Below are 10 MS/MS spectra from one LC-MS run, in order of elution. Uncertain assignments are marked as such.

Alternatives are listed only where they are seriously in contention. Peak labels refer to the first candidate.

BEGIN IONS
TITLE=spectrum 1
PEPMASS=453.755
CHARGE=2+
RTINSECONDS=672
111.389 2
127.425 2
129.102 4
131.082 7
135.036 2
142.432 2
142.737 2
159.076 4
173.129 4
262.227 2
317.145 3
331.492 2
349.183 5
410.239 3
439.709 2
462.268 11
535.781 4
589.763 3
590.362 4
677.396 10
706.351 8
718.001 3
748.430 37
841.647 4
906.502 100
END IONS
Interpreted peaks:
a2: 131.08
b2: 159.08
b4: 317.15
y3: 349.18
y8++: 410.24
y4: 462.27
y5: 590.36
y6: 677.40
y7: 748.43
p: 906.50
Peptide matches:
1. SAASKISSR - very strong

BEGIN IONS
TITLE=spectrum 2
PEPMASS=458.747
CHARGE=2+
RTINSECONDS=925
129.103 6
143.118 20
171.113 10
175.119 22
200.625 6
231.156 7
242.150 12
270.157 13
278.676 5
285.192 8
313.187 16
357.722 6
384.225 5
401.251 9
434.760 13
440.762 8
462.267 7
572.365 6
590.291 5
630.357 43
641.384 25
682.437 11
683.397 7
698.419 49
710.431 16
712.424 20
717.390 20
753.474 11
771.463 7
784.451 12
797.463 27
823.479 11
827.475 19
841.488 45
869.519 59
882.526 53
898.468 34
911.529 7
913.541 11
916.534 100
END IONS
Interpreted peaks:
y1: 175.12
y4: 462.27
y6: 630.36
y7: 717.39
Peptide matches:
1. QASPATVSR - weak
2. GAASPSSAIR - very weak

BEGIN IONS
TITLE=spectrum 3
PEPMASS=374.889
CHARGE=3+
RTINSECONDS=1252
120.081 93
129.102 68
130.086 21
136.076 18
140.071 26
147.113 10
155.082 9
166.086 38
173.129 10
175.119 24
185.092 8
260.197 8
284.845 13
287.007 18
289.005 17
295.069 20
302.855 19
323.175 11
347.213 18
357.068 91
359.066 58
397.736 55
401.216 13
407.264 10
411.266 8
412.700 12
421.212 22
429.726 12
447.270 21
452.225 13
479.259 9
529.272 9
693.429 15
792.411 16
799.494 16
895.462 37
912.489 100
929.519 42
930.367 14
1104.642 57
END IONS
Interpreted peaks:
immonium F: 120.08
y1-H2O: 129.10
y1-NH3: 130.09
y1: 147.11
y2: 260.20
y6++: 347.21
y3: 407.26
y7++: 411.27
y6: 693.43
Peptide matches:
1. ETAKTGKFLK - very strong

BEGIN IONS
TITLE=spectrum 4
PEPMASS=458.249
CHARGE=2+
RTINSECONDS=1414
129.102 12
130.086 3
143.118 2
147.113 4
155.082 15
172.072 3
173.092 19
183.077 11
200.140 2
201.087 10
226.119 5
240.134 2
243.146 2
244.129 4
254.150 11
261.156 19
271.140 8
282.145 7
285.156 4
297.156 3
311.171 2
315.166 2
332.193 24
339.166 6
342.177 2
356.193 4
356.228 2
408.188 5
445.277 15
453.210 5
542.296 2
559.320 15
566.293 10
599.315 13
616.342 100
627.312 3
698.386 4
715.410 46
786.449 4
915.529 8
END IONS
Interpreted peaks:
y1-H2O: 129.10
y1-NH3: 130.09
y1: 147.11
internal GN: 172.07
a2: 173.09
b2-H2O: 183.08
b2: 201.09
y2-H2O: 243.15
y2-NH3: 244.13
y2: 261.16
internal VGN: 271.14
b3-H2O: 282.15
internal GNI: 285.16
y3-NH3: 315.17
y3: 332.19
b4-H2O: 339.17
internal AVGN: 342.18
internal GNIA: 356.19
y4: 445.28
b5-H2O: 453.21
y5-NH3: 542.30
y5: 559.32
b6-H2O: 566.29
y6-NH3: 599.32
y6: 616.34
y7-NH3: 698.39
y7: 715.41
y8: 786.45
Peptide matches:
1. EAVGNIANK - very strong

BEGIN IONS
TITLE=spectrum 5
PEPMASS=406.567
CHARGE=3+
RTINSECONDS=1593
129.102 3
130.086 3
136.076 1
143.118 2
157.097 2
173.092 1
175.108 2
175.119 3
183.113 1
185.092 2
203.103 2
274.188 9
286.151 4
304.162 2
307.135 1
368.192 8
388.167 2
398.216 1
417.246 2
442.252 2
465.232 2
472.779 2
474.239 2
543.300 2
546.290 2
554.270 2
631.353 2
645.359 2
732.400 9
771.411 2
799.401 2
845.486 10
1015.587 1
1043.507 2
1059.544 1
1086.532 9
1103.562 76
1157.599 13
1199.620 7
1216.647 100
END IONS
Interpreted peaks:
a2: 175.11
y1: 175.12
b2-H2O: 185.09
b2: 203.10
y2: 274.19
y8++: 472.78
y5: 631.35
y6: 732.40
y7: 845.49
y9: 1015.59
Peptide matches:
1. TTAVITNKDVR - strong
Another precursor seems to contribute: REREVEERL (3+, m/z 405.89): b2 286.15, y3 417.25, b3 442.25, y4 546.29, y5 645.36, b6 799.40, y8 1059.54

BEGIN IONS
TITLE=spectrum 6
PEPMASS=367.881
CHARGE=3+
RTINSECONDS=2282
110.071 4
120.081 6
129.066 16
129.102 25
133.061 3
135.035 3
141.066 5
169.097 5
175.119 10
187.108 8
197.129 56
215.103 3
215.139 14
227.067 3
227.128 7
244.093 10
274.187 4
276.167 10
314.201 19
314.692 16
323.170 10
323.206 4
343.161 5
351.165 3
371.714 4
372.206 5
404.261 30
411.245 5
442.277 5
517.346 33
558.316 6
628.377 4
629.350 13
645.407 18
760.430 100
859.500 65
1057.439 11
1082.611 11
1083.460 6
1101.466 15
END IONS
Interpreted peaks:
y1: 175.12
internal VD-CO: 187.11
internal VD: 215.10
a2: 215.14
internal DQ: 244.09
y2: 276.17
y5-H2O++: 314.20
y5-NH3++: 314.69
y5++: 323.21
internal VDQ: 343.16
y6-H2O++: 371.71
y6-NH3++: 372.21
y3: 404.26
y4: 517.35
y5-NH3: 628.38
y5: 645.41
y6: 760.43
y7: 859.50
Peptide matches:
1. EIVDQIKTR - very strong

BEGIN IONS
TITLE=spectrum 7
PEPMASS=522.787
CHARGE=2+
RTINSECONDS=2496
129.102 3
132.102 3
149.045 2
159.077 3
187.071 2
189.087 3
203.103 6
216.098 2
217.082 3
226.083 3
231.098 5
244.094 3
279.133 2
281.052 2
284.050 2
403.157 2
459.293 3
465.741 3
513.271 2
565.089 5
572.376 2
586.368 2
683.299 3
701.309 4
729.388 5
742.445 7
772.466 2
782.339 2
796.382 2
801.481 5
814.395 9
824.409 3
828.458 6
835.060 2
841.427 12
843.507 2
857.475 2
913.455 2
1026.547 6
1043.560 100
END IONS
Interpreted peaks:
y1: 132.10
a2: 216.10
b2-H2O: 226.08
b2: 244.09
y4: 459.29
y5: 572.38
y7: 801.48
Peptide matches:
1. NETQIKQAL - strong

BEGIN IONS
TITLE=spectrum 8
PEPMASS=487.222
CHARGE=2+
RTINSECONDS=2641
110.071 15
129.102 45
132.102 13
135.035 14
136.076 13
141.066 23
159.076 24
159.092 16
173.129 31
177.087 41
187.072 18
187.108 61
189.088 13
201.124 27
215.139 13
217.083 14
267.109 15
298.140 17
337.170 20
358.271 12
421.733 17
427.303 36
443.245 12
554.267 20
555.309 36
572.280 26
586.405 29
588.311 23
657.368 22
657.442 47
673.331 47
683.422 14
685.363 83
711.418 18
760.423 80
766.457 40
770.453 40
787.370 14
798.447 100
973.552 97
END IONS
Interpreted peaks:
immonium H: 110.07
y1: 132.10
immonium Y: 136.08
a2: 159.08
b2: 187.07
y6++: 337.17
y6: 673.33
y7: 787.37
Peptide matches:
1. GENPSHYGI - strong

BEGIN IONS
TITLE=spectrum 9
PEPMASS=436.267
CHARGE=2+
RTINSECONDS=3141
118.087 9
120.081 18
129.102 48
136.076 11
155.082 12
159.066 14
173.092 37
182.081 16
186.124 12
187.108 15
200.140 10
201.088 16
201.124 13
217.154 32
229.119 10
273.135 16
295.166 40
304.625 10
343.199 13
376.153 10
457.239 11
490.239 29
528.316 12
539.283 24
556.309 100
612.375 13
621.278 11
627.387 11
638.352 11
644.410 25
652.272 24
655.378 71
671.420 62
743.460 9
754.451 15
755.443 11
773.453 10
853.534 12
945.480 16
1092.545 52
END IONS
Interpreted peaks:
y1: 118.09
y2: 217.15
b3: 343.20
b4: 457.24
a5: 528.32
b5-NH3: 539.28
b5: 556.31
a6: 627.39
b6-NH3: 638.35
b6: 655.38
b7: 754.45
Peptide matches:
1. KDVNVVVV - very strong

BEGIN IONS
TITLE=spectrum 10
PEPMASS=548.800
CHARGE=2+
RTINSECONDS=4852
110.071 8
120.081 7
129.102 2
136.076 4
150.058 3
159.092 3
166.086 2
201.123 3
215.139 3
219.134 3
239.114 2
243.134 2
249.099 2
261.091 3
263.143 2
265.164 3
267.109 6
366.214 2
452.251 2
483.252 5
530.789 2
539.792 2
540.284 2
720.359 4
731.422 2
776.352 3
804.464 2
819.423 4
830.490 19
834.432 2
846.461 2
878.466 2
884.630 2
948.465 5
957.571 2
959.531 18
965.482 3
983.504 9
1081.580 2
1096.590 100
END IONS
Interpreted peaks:
immonium H: 110.07
immonium W: 159.09
y2-H2O: 201.12
y2: 219.13
a2: 239.11
b2-H2O: 249.10
b2: 267.11
y6++: 366.21
b8++: 483.25
p-H2O++: 539.79
p-NH3++: 540.28
y6: 731.42
y7: 830.49
b7: 878.47
b8-NH3: 948.47
y8: 959.53
p: 1096.59
Peptide matches:
1. HEVRIGWSL - very strong

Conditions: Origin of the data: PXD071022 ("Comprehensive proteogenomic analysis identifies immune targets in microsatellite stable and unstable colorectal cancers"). Derived from Homo sapiens. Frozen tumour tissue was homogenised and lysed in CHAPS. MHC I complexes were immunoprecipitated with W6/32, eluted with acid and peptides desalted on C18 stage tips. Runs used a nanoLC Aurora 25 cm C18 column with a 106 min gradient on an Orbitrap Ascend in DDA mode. Sample conditions: material: primary tumor tissue (colon); clinical group: colorectal adenocarcinoma; extract: HLA class I peptides (W6/32 immunoprecipitation). Take into account that no protease digestion was applied to these peptides. Instrument of acquisition: Orbitrap Ascend.